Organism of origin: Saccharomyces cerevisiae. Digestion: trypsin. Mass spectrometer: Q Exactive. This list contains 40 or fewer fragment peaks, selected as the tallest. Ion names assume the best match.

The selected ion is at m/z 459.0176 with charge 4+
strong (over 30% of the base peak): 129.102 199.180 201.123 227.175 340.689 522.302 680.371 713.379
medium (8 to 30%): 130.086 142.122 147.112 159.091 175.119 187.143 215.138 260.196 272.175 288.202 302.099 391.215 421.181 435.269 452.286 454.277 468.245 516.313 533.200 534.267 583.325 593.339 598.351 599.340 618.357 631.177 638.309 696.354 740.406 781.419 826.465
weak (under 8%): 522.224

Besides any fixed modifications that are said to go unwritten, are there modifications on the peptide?
No, none.

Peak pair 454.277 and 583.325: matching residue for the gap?
The spacing of 129.048 matches glutamate (E), whose residue mass is 129.043.

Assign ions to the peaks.
680.37 → y6
340.69 → y6 2+
713.38 → b6
199.18 → internal-IL-CO
227.18 → internal-IL
201.12 → a2
129.10 → y1-H2O
781.42 → y7
187.14 → internal-LT-CO
454.28 → y4
696.35 → b6-NH3
421.18 → internal-PEGH
215.14 → internal-LT
583.33 → y5
826.47 → b7
534.27 → internal-PEGHI
147.11 → y1
391.22 → y7 2+
599.34 → b5
452.29 → b4-H2O
130.09 → y1-NH3
260.20 → y2

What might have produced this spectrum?
DLKLENILLTPEGHIK (high, 99%)